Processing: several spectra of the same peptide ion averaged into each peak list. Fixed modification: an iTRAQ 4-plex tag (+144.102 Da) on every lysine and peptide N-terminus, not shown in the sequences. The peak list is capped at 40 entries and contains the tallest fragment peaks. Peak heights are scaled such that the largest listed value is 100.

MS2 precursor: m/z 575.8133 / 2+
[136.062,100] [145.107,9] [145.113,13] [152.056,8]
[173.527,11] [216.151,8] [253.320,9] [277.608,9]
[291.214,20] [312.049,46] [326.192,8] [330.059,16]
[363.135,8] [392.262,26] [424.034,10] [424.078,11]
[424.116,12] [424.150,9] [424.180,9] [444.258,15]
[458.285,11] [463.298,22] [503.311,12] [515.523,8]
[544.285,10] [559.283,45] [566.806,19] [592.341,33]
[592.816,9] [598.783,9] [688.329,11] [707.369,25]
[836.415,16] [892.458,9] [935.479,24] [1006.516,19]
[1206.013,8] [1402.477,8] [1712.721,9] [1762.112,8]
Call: AVEDEATK
Certainty: 99%
Alternatives: none found
Modified residues: only the fixed ones; Calculated mass: 1149.6121 Da; Bonds covered: 7 of 7
Annotation:
[136.062,100] [unassigned] [145.107,9] [tag ion] [145.113,13] [unassigned] [152.056,8] [unassigned]
[173.527,11] [unassigned] [216.151,8] [unassigned] [253.320,9] [unassigned] [277.608,9] [unassigned]
[291.214,20] [y1] [312.049,46] [unassigned] [326.192,8] [unassigned] [330.059,16] [unassigned]
[363.135,8] [unassigned] [392.262,26] [y2] [424.034,10] [unassigned] [424.078,11] [unassigned]
[424.116,12] [unassigned] [424.150,9] [unassigned] [424.180,9] [unassigned] [444.258,15] [b3]
[458.285,11] [unassigned] [463.298,22] [y3] [503.311,12] [unassigned] [515.523,8] [unassigned]
[544.285,10] [unassigned] [559.283,45] [b4] [566.806,19] [parent-H2O(2+)] [592.341,33] [y4]
[592.816,9] [unassigned] [598.783,9] [unassigned] [688.329,11] [b5] [707.369,25] [y5]
[836.415,16] [y6] [892.458,9] [unassigned] [935.479,24] [y7] [1006.516,19] [unassigned]
[1206.013,8] [unassigned] [1402.477,8] [unassigned] [1712.721,9] [unassigned] [1762.112,8] [unassigned]

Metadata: The sample material stems from Plasmodium falciparum. The method of fragmentation was HCD.